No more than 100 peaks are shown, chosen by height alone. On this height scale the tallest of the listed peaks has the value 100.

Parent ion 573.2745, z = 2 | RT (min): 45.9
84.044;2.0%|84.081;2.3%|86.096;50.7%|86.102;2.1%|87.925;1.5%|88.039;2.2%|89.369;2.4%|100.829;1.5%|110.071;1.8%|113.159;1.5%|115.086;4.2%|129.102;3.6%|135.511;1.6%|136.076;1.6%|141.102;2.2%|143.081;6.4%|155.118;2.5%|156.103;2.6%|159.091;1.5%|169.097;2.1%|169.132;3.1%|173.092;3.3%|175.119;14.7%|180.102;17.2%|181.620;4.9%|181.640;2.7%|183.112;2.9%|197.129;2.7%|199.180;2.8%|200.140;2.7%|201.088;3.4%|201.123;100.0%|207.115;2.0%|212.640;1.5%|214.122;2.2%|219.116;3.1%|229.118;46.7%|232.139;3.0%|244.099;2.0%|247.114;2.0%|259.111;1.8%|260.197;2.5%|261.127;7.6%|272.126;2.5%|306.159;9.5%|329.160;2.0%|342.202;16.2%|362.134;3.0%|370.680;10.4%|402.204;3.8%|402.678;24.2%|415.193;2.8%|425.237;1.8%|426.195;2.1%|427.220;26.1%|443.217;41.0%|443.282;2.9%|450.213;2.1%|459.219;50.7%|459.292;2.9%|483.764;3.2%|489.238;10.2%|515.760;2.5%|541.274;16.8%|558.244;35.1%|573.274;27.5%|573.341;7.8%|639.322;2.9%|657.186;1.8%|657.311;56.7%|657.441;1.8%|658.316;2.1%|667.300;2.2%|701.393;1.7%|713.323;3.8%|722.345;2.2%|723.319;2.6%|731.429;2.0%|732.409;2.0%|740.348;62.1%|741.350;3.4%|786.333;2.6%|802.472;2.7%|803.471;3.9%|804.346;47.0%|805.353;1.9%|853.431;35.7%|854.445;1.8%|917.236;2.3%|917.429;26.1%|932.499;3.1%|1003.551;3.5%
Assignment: DIIM(+15.99)VDHMR (99%)
Modified residues: oxidation on M4
Formula: C47H80N14O15S2
Backbone bonds with an ion: 8 of 8
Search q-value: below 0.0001
Neutral mass: 1144.534 Da
Fragment matches: y1 (175.119) | y2 (306.159) | y3 (443.217) | y4 (558.244) | y5 (657.311) | y5++ (329.160) | y6 (804.346) | y6++ (402.678) | y7 (917.429) | y7++ (459.219) | y8++ (515.760) | b2 (229.118) | b3 (342.202) | b4 (489.238) | y3-NH3 (426.195) | y6-CH4SO (740.348) | y6-H2O (786.333) | y6-CH4SO++ (370.680) | y7-CH4SO (853.431) | y7-CH4SO++ (427.220) | y7-H2O++ (450.213) | y8-CH4SO++ (483.764) | b4-CH4SO (425.237) | a1 (88.039) | a2 (201.123) | prec-CH4SO++ (541.274) | prec++ (573.274) | int(IM(+15.99)) (261.127) | int(M(+15.99)VD) (362.134) | L/I immonium (86.096) | H immonium (110.071) | y5 M+1 (658.316) | y6-CH4SO M+1 (741.350) | y6 M+1 (805.353)

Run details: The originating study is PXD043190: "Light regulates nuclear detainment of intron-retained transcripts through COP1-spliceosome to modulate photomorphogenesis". The sample was prepared from Arabidopsis thaliana. For digestion, trypsin was used. The peptide ions were fragmented by HCD; the mass spectrometer was Orbitrap Fusion.